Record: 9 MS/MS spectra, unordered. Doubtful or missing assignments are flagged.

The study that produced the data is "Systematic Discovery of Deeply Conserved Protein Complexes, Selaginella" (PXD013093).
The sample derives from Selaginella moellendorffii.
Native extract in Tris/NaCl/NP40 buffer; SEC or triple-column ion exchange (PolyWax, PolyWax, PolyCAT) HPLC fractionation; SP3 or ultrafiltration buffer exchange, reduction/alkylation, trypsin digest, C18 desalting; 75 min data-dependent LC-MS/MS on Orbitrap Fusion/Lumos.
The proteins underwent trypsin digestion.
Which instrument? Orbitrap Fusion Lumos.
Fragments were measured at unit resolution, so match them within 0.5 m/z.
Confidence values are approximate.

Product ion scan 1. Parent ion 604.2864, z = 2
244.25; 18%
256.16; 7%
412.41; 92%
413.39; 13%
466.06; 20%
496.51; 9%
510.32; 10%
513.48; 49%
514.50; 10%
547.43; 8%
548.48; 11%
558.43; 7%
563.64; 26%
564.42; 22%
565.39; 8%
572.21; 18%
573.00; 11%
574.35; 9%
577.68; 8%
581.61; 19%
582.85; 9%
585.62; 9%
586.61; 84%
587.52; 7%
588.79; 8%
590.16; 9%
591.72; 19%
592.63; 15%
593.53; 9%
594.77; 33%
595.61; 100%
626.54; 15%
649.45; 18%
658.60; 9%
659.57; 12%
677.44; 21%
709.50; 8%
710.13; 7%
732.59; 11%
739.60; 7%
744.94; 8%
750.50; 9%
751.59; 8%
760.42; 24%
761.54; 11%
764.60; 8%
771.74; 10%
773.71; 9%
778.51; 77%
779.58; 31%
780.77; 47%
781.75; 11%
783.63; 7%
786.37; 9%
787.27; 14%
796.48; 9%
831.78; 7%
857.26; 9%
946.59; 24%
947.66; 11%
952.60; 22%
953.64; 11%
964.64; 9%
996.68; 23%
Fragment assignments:
- 244.25: y2
- 412.41: y4
- 513.48: y5
- 626.54: y6
- 773.71: y7
- 796.48: b6
- 964.64: b8
- 677.44: b5-H2O
- 778.51: b6-H2O
- 946.59: b8-H2O
- 496.51: y8²⁺ or y5-NH3
- 595.61: precursor-H2O²⁺
- 413.39: y4+i
- 514.50: y5+i
- 779.58: b6-H2O+i
- 947.66: b8-H2O+i
Leading candidate: ESW(+31.99)M(+15.99)LTPAPK
Conf.: 0.90
Other contenders: -
Bond coverage: 5 of 9 | Measured neutral mass: 1206.558 Da | Residues the ladder does not order: E1-W3, P7-A8, P9-K10

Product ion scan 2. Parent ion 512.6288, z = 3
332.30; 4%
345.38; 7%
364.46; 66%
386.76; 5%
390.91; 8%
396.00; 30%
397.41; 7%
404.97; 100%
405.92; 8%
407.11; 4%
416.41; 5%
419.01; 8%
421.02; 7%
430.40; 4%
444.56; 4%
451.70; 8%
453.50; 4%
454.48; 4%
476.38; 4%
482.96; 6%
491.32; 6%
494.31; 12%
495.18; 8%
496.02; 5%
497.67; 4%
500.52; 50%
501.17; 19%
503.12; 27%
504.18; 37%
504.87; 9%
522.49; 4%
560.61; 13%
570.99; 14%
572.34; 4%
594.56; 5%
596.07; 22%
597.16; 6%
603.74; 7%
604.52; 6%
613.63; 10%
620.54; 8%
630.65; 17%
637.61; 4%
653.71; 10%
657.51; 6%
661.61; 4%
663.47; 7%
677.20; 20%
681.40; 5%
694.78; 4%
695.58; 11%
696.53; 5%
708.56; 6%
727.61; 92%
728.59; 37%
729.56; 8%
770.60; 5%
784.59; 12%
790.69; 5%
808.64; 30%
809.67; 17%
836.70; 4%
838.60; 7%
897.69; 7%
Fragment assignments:
- 345.38: y3
- 416.41: y4
- 630.65: y6
- 727.61: y7
- 364.46: y7²⁺
- 421.02: y8²⁺
- 661.61: y13²⁺
- 594.56: b6
- 695.58: b7
- 808.64: b8
- 404.97: b8²⁺
- 560.61: b11²⁺
- 596.07: b12²⁺
- 396.00: b8-H2O²⁺
- 696.53: b7+i
- 728.59: y7+i
- 809.67: b8+i
Leading candidate: GRPVPSTLPDVAGLR isolated at M+1
Conf.: 0.95
Other contenders: -
Bond coverage: 7 of 14 | Measured neutral mass: 1534.865 Da (M+1 peak) | Residues the ladder does not order: G1-R2, P3-S6, D10-V11, G13-R15

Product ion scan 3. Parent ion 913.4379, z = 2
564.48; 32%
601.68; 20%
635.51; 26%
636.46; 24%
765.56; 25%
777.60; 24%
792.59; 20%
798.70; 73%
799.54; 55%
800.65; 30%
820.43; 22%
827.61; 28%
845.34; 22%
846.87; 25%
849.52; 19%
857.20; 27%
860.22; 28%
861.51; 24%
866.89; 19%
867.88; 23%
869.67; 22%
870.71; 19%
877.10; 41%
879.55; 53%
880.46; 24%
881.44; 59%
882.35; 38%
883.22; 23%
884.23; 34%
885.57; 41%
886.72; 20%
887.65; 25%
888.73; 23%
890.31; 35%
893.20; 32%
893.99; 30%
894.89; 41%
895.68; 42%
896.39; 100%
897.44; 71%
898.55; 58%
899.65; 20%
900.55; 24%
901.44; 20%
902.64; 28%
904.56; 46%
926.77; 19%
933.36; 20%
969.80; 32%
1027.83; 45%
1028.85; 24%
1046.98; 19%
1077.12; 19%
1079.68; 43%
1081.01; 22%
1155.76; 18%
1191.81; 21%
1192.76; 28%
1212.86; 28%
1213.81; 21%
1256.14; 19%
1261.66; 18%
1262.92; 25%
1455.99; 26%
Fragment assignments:
- 969.80: y9
- 1155.76: y11
- 1212.86: y12
- 792.59: y15²⁺
- 857.20: y16²⁺
- 1027.83: b10
- 1261.66: b12
- 904.56: precursor-H2O²⁺
- 1028.85: b10+i
- 1213.81: y12+i
Leading candidate: IEEELGDAAVYAGAN(+0.98)FR
Conf.: 0.55
Other contenders: -
Measured neutral mass: 1824.861 Da

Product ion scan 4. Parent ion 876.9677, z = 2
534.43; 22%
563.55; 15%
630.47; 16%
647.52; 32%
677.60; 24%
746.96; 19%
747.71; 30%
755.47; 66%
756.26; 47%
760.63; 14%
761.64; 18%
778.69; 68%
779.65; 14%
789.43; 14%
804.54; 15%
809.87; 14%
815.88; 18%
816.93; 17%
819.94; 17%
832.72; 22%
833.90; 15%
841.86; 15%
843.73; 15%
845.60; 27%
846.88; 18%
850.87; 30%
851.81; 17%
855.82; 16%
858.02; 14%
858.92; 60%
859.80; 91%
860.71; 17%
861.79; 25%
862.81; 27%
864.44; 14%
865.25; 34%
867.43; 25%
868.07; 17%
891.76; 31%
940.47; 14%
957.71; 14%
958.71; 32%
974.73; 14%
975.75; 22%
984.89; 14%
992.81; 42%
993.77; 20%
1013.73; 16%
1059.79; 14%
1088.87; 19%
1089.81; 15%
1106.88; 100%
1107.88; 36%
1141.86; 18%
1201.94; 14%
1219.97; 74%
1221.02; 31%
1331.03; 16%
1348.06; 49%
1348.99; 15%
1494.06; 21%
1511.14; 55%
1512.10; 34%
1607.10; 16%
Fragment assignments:
- 563.55: y4
- 677.60: y5
- 778.69: y6
- 891.76: y7
- 992.81: y8
- 1106.88: y9
- 1219.97: y10
- 1348.06: y11
- 1511.14: y12
- 534.43: b4
- 647.52: b5
- 975.75: b8
- 1607.10: b13
- 760.63: y6-H2O
- 1088.87: y9-H2O
- 1201.94: y10-H2O
- 630.47: b5-NH3
- 845.60: b7-NH3
- 957.71: b8-H2O
- 958.71: b8-NH3
- 1059.79: b9-NH3
- 761.64: b6 or y6-NH3
- 1494.06: b12 or y12-NH3
- 868.07: precursor-H2O²⁺
- 779.65: y6+i
- 993.77: y8+i
- 1107.88: y9+i
- 1221.02: y10+i
- 1348.99: y11+i
- 1512.10: y12+i
Leading candidate: NQYQLNTLTNW(+3.99)LLK
Conf.: 0.85
Other contenders: -
Bond coverage: 10 of 13 | Measured neutral mass: 1751.921 Da | Residues the ladder does not order: N1-Q2, W11-L13

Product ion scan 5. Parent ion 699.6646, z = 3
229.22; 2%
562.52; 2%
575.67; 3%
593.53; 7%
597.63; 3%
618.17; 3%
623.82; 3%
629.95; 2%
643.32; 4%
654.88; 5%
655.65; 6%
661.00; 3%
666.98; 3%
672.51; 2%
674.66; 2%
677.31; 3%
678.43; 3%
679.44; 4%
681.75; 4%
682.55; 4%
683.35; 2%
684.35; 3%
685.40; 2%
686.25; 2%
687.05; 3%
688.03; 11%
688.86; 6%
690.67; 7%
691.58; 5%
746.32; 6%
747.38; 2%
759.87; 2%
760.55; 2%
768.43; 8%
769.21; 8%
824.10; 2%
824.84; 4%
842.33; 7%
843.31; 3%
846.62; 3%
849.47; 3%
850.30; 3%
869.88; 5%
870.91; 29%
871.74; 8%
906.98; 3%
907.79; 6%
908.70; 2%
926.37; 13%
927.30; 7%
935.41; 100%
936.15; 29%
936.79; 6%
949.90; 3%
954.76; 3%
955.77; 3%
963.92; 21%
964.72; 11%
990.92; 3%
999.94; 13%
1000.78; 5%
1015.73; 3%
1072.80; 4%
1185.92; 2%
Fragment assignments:
- 654.88: y10²⁺
- 768.43: y12²⁺
- 870.91: y14²⁺
- 935.41: y15²⁺
- 999.94: y16²⁺
- 229.22: b2
- 926.37: y15-H2O²⁺ or y15-NH3²⁺
Leading candidate: VEEGFQVDAFW(+31.99)HQGFLR
Conf.: 0.75
Other contenders: -
Measured neutral mass: 2095.972 Da

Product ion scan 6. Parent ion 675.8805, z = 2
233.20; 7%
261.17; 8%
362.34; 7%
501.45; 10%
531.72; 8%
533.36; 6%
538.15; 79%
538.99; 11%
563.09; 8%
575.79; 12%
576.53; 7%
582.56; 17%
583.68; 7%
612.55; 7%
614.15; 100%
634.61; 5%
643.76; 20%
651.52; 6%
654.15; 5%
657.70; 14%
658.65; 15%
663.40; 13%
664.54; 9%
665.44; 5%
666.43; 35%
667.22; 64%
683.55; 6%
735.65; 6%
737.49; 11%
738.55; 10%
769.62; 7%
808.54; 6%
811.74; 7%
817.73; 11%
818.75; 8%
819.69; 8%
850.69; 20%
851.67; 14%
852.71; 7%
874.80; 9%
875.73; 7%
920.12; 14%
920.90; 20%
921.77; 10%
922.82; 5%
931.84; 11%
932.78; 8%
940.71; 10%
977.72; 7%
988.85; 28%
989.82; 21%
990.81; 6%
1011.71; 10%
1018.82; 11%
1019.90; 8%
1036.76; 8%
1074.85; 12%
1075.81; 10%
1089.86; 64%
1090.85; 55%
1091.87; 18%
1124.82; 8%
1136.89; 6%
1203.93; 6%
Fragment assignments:
- 817.73: y7
- 874.80: y8
- 931.84: y9
- 988.85: y10
- 1089.86: y11
- 362.34: b3
- 533.36: b6
- 977.72: b10
- 1203.93: b12
- 612.55: b7-H2O
- 666.43: precursor-H2O²⁺
- 932.78: y9+i
- 989.82: y10+i
Leading candidate: M(+15.99)ITGGGPYALILK isolated at M+1
Conf.: 0.99
Other contenders: -
Bond coverage: 7 of 12 | Protein match: Strictosidine synthase conserved region domain-containing protein (SELMODRAFT_156492, D8SLR3) | Position in protein: 331-343 | Measured neutral mass: 1349.746 Da (M+1 peak) | Residues the ladder does not order: M1-I2, P7-L10

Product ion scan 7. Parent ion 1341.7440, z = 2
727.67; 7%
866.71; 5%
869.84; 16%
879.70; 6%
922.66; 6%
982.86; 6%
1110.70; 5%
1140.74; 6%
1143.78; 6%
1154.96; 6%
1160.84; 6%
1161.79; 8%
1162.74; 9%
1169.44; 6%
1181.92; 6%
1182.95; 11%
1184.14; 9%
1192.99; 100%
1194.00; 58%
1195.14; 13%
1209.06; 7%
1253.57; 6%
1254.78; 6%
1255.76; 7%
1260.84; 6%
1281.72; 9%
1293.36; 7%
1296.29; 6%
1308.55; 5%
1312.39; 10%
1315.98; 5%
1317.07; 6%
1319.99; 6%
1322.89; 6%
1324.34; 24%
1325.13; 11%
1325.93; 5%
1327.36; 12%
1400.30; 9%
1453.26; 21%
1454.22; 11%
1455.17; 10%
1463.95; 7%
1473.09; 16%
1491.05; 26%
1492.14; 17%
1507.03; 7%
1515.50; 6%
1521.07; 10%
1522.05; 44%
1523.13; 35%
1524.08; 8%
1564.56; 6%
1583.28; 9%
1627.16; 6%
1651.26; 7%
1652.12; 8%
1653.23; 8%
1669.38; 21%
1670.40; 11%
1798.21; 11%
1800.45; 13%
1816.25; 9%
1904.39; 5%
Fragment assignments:
- 727.67: y7
- 869.84: y9
- 982.86: y10
- 1192.99: y12
- 1453.26: y14
- 1669.38: y16
- 1816.25: y17
- 1491.05: b12
- 1651.26: y16-H2O
- 1798.21: y17-H2O
- 1473.09: b12-H2O
- 1315.98: a11
- 1194.00: y12+i
- 1454.22: y14+i
- 1492.14: b12+i
- 1652.12: y16-H2O+i
- 1670.40: y16+i
Leading candidate: W(+31.99)ILAYTSFSELFPLLAAGTLPLVK
Conf.: 0.35
Other contenders: -
Measured neutral mass: 2681.473 Da

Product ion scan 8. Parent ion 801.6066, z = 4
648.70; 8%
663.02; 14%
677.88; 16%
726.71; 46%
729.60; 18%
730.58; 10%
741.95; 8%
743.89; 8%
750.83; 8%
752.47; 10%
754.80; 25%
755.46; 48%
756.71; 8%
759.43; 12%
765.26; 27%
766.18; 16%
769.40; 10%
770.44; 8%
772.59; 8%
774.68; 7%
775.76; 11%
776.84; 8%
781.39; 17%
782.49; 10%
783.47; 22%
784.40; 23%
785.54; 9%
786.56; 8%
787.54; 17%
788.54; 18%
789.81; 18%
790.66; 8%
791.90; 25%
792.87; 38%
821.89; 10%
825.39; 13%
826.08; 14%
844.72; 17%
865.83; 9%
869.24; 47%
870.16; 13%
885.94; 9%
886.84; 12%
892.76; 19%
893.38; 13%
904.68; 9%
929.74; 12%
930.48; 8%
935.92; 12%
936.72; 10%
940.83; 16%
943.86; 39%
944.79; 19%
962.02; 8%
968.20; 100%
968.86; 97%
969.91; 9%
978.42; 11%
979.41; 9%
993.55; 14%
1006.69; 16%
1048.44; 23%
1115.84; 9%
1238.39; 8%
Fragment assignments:
- 754.80: y6
- 821.89: y14²⁺
- 943.86: y16²⁺
- 968.20: y25³⁺
- 729.60: b7
- 844.72: b8
- 730.58: b7+i
Leading candidate: ADNPEAMDEDEVDEIAEIRPAHFEEAMK isolated at M+2
Conf.: 0.45
Other contenders: ADN(+0.98)PEAMDEDEVDEIAEIRPAHFEEAMK isolated at M+1 0.05
Deamidation and a 13C precursor both add about 1 Da.
Measured neutral mass: 3202.397 Da (M+2 peak)

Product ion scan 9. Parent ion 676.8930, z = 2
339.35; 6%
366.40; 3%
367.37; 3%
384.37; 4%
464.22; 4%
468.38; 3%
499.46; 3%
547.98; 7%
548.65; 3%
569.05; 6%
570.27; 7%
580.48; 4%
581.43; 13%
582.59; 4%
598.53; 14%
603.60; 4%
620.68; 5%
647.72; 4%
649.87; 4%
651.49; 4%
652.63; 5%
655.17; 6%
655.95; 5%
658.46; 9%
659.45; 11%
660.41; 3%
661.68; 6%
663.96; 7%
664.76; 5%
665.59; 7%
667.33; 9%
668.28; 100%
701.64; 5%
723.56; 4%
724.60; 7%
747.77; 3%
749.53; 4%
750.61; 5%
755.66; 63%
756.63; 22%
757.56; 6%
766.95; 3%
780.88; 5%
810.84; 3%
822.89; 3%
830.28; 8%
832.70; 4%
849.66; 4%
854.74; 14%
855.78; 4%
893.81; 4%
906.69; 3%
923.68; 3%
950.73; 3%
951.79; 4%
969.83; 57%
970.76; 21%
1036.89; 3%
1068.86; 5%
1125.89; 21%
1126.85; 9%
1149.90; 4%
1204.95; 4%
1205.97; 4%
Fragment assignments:
- 658.46: y6
- 755.66: y7
- 854.74: y8
- 969.83: y9
- 1068.86: y10
- 1125.89: y11
- 384.37: b4
- 499.46: b5
- 598.53: b6
- 923.68: b9
- 1036.89: b10
- 1149.90: b11
- 951.79: y9-H2O
- 366.40: b4-H2O
- 580.48: b6-H2O
- 581.43: b6-NH3
- 906.69: b9-NH3
- 668.28: precursor-H2O²⁺
- 582.59: b6-NH3+i
- 756.63: y7+i
- 855.78: y8+i
- 970.76: y9+i
- 1126.85: y11+i
Leading candidate: INGVDVPLDIIGK
Conf.: 0.99
Other contenders: -
Bond coverage: 9 of 12 | Measured neutral mass: 1351.771 Da | Residues the ladder does not order: I1-N2, L8-D9, G12-K13